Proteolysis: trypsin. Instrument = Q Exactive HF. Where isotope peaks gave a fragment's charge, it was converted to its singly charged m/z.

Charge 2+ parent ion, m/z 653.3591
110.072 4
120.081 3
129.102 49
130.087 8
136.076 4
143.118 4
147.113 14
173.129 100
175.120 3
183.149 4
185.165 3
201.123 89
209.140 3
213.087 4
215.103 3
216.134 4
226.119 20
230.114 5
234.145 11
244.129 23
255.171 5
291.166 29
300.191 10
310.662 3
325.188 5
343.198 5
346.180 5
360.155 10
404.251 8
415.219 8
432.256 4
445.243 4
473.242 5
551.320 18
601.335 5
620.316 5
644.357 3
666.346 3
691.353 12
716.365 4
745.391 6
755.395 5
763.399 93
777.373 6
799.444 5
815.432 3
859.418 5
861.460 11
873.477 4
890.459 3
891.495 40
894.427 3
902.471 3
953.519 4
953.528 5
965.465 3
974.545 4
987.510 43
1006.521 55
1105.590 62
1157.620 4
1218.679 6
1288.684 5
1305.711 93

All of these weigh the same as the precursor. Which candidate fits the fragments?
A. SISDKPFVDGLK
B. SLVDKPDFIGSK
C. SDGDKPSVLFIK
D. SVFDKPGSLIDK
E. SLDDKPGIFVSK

Answer B: SLVDKPDFIGSK. Matched b and y ions by option: 4 for A, 16 for B, 2 for C, 2 for D and 5 for E.

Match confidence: 99%
Peak identities: 173.129: a2+; 763.399: y7+; 1305.711: prec+; 201.123: b2+; 1105.590: y10+; 1006.521: y9+; 129.102: y1-H2O+; 891.495: y8+; 291.166: y3+; 244.129: DK internal; 551.320: y5+; 147.113: y1+; 234.145: y2+; 360.155: PDF internal; 300.191: b3+; 404.251: y4+; 130.087: y1-NH3+; 415.219: b4+; 1218.679: y11+; 745.391: y7-H2O+; 755.395: b7+; 473.242: PDFI internal; 343.198: VDK internal; 873.477: y8-H2O+; 213.087: PD internal; 216.134: y2-H2O+; 666.346: y6+; 215.103: VD internal; 120.081: Imm-F; 902.471: b8+; 644.357: prec-H2O++